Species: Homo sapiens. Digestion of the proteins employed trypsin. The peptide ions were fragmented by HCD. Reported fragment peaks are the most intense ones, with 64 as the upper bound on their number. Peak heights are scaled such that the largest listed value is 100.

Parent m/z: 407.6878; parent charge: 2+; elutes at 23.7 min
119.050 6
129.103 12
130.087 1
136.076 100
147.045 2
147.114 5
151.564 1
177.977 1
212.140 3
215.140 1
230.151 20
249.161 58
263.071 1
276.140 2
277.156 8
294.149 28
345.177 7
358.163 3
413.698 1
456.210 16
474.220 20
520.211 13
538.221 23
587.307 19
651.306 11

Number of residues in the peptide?
Peptide length = 6 residues.

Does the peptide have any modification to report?
Yes. Reportable: oxidation on M5.

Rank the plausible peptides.
YLEDM(ox)K (near certain)

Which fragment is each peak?
immonium Y: 136.08
a2: 249.16
y2: 294.15
y4: 538.22
y4-CH4SO: 474.22
y2-CH4SO: 230.15
y5-CH4SO: 587.31
y4-H2O: 520.21
y1-H2O: 129.10
y5: 651.31
b2: 277.16
y3-CH4SO: 345.18
y1: 147.11
int LED: 358.16
y2-H2O: 276.14
y1-NH3: 130.09
int DM(ox): 263.07

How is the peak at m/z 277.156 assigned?
The ion b2 accounts for m/z 277.156: the first 2 residues (YL), charge 1+.

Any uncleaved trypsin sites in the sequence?
No site was missed.

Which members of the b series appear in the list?
b2.

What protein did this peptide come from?
Serpin B10 (SERPINB10, P48595), residues 126 to 131.